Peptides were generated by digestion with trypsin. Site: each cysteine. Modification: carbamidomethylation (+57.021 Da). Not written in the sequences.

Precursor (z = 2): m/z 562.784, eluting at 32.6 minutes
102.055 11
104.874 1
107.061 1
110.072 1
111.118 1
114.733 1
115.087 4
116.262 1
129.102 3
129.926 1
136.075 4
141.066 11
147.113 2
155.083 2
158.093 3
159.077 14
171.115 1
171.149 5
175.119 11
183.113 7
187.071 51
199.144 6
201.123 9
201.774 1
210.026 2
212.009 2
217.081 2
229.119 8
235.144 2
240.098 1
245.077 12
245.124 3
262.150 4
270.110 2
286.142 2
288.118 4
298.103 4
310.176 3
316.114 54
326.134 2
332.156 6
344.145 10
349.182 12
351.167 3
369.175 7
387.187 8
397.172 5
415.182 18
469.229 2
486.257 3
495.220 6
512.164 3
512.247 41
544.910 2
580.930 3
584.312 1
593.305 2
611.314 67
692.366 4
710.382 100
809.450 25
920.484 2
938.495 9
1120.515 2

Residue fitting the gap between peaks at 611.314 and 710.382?
The gap is 99.068, which matches valine (V), residue mass 99.068.

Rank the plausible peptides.
ADEVVVYSSR
Conf.: near certain, 99%

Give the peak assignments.
y(6) (710.382) | y(5) (611.314) | b(3) (316.114) | b(2) (187.071) | y(4) (512.247) | y(7) (809.450) | b(4) (415.182) | a(2) (159.077) | y(3) (349.182) | internal DE (245.077) | immonium E (102.055) | y(1) (175.119) | internal DEV (344.145) | internal EV-CO (201.123) | y(8) (938.495) | a(4) (387.187) | internal EV (229.119) | y(3)-NH3 (332.156) | y(4)-NH3 (495.220) | internal VV (199.144) | internal VV-CO (171.149) | b(4)-H2O (397.172) | immonium Y (136.075) | a(3) (288.118) | y(2) (262.150) | b(3)-H2O (298.103) | y(6)-H2O (692.366) | y(2)-NH3 (245.124) | y(1)-NH3 (158.093) | y(8)-H2O (920.484) | y(5)-H2O (593.305) | internal DEV-H2O (326.134) | internal DE-CO (217.081)